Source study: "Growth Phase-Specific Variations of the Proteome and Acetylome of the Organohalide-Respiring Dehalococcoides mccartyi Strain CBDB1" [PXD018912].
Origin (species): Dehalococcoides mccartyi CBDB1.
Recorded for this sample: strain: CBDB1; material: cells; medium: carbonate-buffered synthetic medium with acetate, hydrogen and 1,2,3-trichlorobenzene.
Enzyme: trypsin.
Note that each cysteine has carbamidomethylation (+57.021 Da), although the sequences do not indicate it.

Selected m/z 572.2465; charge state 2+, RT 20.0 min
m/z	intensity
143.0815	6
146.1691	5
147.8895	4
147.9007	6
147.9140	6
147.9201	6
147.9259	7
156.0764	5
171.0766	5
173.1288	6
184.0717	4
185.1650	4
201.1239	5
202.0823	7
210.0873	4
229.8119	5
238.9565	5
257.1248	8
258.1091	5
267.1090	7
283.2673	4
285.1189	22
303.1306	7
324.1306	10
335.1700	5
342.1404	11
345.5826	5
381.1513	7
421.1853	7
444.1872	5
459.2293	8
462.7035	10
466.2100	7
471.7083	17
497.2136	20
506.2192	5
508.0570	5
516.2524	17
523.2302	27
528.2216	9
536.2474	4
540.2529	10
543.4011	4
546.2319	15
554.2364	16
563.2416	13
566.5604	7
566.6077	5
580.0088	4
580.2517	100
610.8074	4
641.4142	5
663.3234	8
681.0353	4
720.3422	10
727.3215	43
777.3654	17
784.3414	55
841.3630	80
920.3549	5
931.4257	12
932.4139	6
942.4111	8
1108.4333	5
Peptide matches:
1. GGSTGGFGGGM[Oxidation]SR (prob. 0.99)
Chemical formula: C44H70N16O18S
Precursor mass error: +0.9 ppm
Matched intensity: 66%
Bond coverage: 7 of 12
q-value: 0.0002
Protein match: Zinc-binding protein (cbdbB26, A0A916KMY3)
Order not fixed by the main ion series: G1-S3, G10-R13
Fragment ions:
  580.2517 y6
  841.3630 y9
  784.3414 y8
  727.3215 y7
  523.2302 y5
  285.1189 b4-H2O
  777.3654 y9-CH4SO
  516.2524 y6-CH4SO
  471.7083 y10^2
  546.2319 b7-H2O
  563.2416 precursor-H2O^2
  342.1404 b5-H2O
  720.3422 y8-CH4SO
  462.7035 y10-H2O^2
  942.4111 y10
  663.3234 y7-CH4SO
  459.2293 y5-CH4SO
  421.1853 y9^2
  466.2100 y4
  202.0823 b3
  303.1306 b4
  506.2192 y11-H2O^2
  184.0717 b3-H2O